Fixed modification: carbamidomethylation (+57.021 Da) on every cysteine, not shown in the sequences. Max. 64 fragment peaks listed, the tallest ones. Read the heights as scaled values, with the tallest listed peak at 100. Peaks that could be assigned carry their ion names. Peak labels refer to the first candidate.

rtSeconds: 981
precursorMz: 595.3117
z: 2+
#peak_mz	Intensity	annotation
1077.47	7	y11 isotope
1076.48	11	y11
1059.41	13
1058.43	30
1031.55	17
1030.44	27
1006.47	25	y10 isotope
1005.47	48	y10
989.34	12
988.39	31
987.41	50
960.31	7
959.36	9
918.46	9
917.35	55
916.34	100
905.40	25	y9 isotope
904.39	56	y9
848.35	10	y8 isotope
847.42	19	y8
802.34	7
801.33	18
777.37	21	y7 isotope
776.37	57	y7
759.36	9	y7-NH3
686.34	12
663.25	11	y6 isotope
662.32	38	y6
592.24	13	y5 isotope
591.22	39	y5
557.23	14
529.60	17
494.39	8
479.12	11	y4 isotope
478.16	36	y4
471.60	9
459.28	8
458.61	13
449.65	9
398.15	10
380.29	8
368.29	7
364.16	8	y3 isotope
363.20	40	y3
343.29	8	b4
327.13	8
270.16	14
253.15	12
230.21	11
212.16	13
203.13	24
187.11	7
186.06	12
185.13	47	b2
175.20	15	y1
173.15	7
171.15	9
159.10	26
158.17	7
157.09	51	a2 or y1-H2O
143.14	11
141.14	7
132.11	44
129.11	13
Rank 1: LATGANALDTSR
Chance of being right: 99%
Close rivals: none found
Mods: none; Monoisotopic mass: 1188.6099 Da; Mass error: -0.9 ppm; Explained intensity: 45%; Bond coverage: 10 of 11; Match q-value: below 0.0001; Organism: Escherichia coli; Neutral mass: 1188.609 Da; Order taken from the database: T10-S11

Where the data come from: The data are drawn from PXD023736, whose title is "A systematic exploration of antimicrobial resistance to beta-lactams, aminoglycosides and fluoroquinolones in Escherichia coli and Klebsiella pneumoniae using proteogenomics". The sample was sourced from Escherichia coli. Conditions of this sample: material: cell pellet; medium: Mueller-Hinton II broth; time: overnight culture. Cleaved with trypsin. Acquired on Orbitrap Fusion Lumos with HCD. The fragment scans are low resolution (about ±0.5 m/z).